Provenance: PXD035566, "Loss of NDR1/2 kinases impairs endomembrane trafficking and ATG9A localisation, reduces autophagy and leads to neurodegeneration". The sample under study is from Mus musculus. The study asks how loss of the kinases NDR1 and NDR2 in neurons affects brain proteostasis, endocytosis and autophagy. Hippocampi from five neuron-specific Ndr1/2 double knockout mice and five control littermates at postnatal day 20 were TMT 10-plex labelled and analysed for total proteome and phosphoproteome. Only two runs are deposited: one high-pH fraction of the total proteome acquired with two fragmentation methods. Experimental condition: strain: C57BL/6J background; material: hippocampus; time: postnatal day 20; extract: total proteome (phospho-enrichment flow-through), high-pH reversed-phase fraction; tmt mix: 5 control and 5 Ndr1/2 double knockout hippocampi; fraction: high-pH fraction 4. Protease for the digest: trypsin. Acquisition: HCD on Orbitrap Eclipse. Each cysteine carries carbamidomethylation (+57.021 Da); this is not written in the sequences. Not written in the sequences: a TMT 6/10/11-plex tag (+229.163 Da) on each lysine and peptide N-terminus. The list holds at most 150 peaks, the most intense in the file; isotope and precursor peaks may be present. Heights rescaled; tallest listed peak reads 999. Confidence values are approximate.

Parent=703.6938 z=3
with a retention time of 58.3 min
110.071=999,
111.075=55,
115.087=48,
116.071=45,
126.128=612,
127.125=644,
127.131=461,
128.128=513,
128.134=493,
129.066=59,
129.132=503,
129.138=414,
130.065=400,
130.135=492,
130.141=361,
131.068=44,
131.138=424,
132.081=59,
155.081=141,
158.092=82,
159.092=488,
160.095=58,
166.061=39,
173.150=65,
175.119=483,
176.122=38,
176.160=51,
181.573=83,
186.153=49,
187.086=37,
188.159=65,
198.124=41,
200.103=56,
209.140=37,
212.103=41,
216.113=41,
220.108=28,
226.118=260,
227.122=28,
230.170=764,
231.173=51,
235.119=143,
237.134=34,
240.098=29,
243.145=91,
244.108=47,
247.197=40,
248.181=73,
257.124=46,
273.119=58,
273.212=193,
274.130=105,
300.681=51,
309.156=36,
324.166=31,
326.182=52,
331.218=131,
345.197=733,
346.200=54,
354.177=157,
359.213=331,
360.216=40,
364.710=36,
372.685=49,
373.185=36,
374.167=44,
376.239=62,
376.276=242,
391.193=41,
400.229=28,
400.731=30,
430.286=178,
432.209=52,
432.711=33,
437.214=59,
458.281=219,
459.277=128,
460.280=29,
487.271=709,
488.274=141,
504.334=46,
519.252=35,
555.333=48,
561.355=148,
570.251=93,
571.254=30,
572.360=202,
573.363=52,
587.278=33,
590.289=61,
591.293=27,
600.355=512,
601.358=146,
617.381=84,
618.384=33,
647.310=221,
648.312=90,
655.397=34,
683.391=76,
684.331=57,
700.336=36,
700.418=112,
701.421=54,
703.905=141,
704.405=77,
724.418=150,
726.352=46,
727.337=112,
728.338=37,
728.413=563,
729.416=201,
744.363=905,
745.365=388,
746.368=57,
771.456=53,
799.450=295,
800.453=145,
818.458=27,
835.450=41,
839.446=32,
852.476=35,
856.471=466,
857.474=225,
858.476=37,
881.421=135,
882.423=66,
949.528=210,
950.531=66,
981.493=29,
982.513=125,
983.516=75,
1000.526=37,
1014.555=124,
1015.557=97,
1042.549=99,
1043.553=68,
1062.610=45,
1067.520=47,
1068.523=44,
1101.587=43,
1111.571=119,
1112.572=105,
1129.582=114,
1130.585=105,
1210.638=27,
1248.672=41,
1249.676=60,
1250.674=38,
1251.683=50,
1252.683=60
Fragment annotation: immonium H at 110.071, immonium H 13C at 111.075, reporter at 126.128, reporter at 127.125, reporter at 127.131, reporter at 128.128, reporter at 128.134, int AG at 129.066, reporter at 129.132, reporter at 129.138, reporter at 130.135, reporter at 130.141, reporter at 131.138, int PG at 155.081, y1-NH3 at 158.092, immonium W at 159.092, immonium W 13C at 160.095, y1 at 175.119, y1 13C at 176.122, int QA at 200.103, int VH-CO at 209.140, int GW-CO at 216.113, int PGA at 226.118, int PGA 13C at 227.122, whole tag at 230.170, whole tag 13C at 231.173, int HP at 235.119, int VH at 237.134, int GW at 244.108, int QAG at 257.124, y2-NH3 at 273.119, int SVH at 324.166, a1 at 331.218, int PGAQ at 354.177, b1 at 359.213, b1 13C at 360.216, y7^2 at 372.685, y3-H2O at 373.185, y3-NH3 at 374.167, y3 at 391.193, y8-H2O^2 at 432.209, y8-H2O^2 13C at 432.711, a2 at 459.277, a2 13C at 460.280, b2 at 487.271, b2 13C at 488.274, y4 at 519.252, int PGAQTD at 570.251, int PGAQTD 13C at 571.254, a3 at 572.360, a3 13C at 573.363, y5 at 590.289, y5 13C at 591.293, b3 at 600.355, b3 13C at 601.358, y6 at 647.310, y6 13C at 648.312, a4 at 700.418, a4 13C at 701.421, y7-H2O at 726.352, y7-NH3 at 727.337, y7-NH3 13C at 728.338, b4 at 728.413, b4 13C at 729.416, y7 at 744.363, y7 13C at 745.365, y7 13C2 at 746.368, a5 at 771.456, b5 at 799.450, b5 13C at 800.453, b6-NH3 at 839.446, b6 at 856.471, b6 13C at 857.474, b6 13C2 at 858.476, y8 at 881.421, y8 13C at 882.423, a7 at 1014.555, a7 13C at 1015.557, b7 at 1042.549, b7 13C at 1043.553, y10 at 1067.520, y10 13C at 1068.523, a8 at 1101.587, b8-H2O at 1111.571, b8-H2O 13C at 1112.572, b8 at 1129.582, b8 13C at 1130.585, b9-H2O at 1210.638
Top candidate: EQLQAGWSVHPGAQTDR
Confidence: very high
Alternative assignments: nothing close
Error: -0.3 ppm
Explained intensity: 76%
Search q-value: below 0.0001
Protein match: Rabphilin-3A (Rph3a, P47708)
Observed mass: 2108.060 Da
Probable second peptide in the scan: DLPQYGQK (2+), giving y1 at 376.276, b2 at 458.281, y2 at 504.334, b3 at 555.333, y3 at 561.355, b4 at 683.391, y4 at 724.418, y5 at 852.476, y6 at 949.528, y7 at 1062.610